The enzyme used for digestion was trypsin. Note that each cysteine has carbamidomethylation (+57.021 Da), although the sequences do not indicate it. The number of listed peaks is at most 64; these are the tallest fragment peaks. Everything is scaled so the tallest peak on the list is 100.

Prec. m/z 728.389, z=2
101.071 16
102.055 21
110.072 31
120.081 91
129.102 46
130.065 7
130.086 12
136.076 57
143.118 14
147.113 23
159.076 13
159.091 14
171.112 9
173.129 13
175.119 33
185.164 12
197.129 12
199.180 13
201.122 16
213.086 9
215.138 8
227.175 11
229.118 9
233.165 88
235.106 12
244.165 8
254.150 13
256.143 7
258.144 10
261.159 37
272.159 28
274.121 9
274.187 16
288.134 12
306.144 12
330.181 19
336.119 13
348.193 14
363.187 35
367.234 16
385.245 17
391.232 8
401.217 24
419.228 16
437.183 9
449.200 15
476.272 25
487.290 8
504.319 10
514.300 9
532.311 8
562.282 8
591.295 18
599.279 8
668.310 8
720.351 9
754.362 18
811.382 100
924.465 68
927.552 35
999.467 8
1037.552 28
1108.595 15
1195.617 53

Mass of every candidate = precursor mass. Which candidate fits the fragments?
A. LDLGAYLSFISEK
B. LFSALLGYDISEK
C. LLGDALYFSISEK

The answer is LFSALLGYDISEK, option B.

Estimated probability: 99%
Annotation: E immonium at 102.055, F immonium at 120.081, y1-H2O at 129.102, y1-NH3 at 130.086, Y immonium at 136.076, int. LG-CO at 143.118, y1 at 147.113, int. SA at 159.076, int. LG at 171.112, int. IS-CO at 173.129, int. LL-CO at 199.180, int. IS at 201.122, int. LL at 227.175, int. DI at 229.118, a2 at 233.165, int. FS at 235.106, int. SAL-H2O at 254.150, y2-H2O at 258.144, b2 at 261.159, int. SAL at 272.159, int. FSA-H2O at 288.134, int. FSA at 306.144, b3-H2O at 330.181, int. GYD at 336.119, b3 at 348.193, y3 at 363.187, int. SALL at 385.245, a4 at 391.232, b4-H2O at 401.217, b4 at 419.228, int. LGYD at 449.200, y4 at 476.272, a5 at 504.319, b5-H2O at 514.300, b5 at 532.311, y5 at 591.295, y6 at 754.362, y7 at 811.382, y8 at 924.465, y9 at 1037.552, y10 at 1108.595, y11 at 1195.617